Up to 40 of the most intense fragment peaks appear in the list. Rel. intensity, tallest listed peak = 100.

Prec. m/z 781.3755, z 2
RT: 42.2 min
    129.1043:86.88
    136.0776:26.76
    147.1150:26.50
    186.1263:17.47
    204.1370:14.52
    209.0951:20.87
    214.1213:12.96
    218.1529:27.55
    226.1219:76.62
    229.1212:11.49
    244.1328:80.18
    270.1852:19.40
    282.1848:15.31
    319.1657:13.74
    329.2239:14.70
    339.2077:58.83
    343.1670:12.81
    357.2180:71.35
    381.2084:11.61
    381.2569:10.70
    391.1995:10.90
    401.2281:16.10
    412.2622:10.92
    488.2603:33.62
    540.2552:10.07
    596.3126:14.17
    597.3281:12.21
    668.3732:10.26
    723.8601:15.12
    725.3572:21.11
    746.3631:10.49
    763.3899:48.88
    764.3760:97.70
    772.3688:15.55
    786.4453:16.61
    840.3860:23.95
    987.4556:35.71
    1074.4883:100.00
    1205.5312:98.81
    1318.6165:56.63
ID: DKLMSFDENTYAK (near certain, 99%)
Modified residues: none; Error: +15.0 ppm; Share of listed intensity explained: 69%; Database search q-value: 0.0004; Residues whose order the peaks leave open: N9-Y11
Peak identities: 129.1043 (y1-H2O), 136.0776 (Y immonium), 147.1150 (y1), 218.1529 (y2), 226.1219 (b2-H2O), 244.1328 (b2), 329.2239 (a3), 339.2077 (b3-H2O), 357.2180 (b3), 488.2603 (b4), 596.3126 (y5), 723.8601 (y12++), 725.3572 (y6), 772.3688 (parent-H2O++), 840.3860 (y7), 987.4556 (y8), 1074.4883 (y9), 1205.5312 (y10), 1318.6165 (y11)

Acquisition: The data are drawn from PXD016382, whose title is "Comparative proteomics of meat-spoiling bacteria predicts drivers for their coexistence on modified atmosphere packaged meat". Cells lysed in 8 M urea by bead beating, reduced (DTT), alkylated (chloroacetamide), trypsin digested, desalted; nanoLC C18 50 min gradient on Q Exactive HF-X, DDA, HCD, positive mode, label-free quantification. Recorded for this sample: material: bacterial cells; medium: meat simulation medium; time: exponential growth phase. The enzyme used for digestion was trypsin. The instrument was Q Exactive HF-X, and the fragmentation method was HCD.